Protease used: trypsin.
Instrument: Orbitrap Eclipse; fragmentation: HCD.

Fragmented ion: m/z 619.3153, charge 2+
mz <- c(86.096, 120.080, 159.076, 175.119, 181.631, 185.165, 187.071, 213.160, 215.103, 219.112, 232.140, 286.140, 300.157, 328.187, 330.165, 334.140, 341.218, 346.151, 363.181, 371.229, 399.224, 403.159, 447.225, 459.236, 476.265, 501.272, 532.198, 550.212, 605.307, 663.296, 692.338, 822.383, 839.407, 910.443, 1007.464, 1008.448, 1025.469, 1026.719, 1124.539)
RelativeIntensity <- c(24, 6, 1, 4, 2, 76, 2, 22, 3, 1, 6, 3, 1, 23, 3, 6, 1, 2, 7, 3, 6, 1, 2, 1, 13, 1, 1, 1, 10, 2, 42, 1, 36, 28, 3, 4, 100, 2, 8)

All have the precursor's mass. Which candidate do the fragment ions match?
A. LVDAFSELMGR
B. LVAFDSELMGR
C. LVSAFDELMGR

Option: A; peptide: LVDAFSELMGR. Match counts for b and y ions: 13 for A, 9 for B and 9 for C.

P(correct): 99%
Labelled peaks: immonium L/I 86.10; immonium F 120.08; int. DA-CO 159.08; y1 175.12; a2 185.17; int. DA 187.07; b2 213.16; int. VD 215.10; int. AF 219.11; y2 232.14; int. VDA 286.14; b3 328.19; int. SEL 330.17; int. DAF 334.14; y3-NH3 346.15; y3 363.18; a4 371.23; b4 399.22; y4-NH3 459.24; y4 476.27; y5 605.31; y6 692.34; y7-NH3 822.38; y7 839.41; y8 910.44; y9-H2O 1007.46; y9-NH3 1008.45; y9 1025.47; y10 1124.54